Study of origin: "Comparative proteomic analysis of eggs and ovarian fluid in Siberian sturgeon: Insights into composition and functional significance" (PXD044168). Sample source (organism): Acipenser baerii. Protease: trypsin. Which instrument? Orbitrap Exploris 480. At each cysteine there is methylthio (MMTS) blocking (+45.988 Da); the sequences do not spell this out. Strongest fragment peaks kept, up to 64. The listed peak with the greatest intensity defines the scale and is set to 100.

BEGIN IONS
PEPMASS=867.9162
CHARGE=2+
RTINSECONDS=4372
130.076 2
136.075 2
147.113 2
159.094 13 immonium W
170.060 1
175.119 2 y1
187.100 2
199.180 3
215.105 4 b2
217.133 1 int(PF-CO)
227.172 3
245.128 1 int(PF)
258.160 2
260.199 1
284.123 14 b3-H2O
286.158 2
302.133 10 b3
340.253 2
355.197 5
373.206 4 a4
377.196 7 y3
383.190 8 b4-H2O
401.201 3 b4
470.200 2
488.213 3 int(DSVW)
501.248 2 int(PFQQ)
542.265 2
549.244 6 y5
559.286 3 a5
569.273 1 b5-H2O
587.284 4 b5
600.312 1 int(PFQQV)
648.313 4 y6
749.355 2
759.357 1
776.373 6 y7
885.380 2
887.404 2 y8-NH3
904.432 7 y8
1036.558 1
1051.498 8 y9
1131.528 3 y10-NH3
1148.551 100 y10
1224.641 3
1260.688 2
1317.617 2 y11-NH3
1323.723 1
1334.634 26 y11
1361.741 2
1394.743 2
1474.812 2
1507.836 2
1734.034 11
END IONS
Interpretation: VDSVWPFQQVGDAMR (0.99)
Mods: none
Error: -1.0 ppm
Backbone bonds with an ion: 11 of 14
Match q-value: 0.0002